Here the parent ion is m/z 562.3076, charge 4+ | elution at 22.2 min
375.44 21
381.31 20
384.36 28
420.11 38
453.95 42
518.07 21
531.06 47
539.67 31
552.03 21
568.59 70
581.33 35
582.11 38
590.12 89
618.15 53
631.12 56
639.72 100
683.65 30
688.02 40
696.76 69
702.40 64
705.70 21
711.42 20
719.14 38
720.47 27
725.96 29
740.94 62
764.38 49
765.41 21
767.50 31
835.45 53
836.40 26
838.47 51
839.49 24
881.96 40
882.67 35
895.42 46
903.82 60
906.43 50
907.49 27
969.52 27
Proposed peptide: AAGLKPTQAMVTK[Carbamyl]AAGQEFKR (85%)
Molecular formula: C97H164N30O29S | Monoisotopic mass: 2245.2001 Da | Mass error: +0.5 ppm | Matched intensity: 34% | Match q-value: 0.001 | Organism: Caenorhabditis elegans | Observed mass: 2245.201 Da | Stretches of unproven order: A2-K5, P6-Q8, T12-K13, G16-R21
Identified fragments: 764.38 is y6, 835.45 is y7, 906.43 is y8, 590.12 is y10++, 903.82 is y16++, 725.96 is y20+++, 767.50 is b8, 384.36 is b8++, 838.47 is b9, 969.52 is b10, 765.41 is y6 isotope, 836.40 is y7 isotope, 839.49 is b9 isotope, 907.49 is y8 isotope

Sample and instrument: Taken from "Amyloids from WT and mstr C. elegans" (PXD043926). Species: Caenorhabditis elegans. Conditions of this sample: strain: N2; genotype: wild type; material: whole worms; time: young adult; extract: amyloid enrichment (water-recovered, NaCl-precipitated insoluble fraction). Proteins were cut into peptides with trypsin. Spectra from Orbitrap Fusion Lumos, fragmentation method HCD. Fragment tolerance: 0.5 m/z.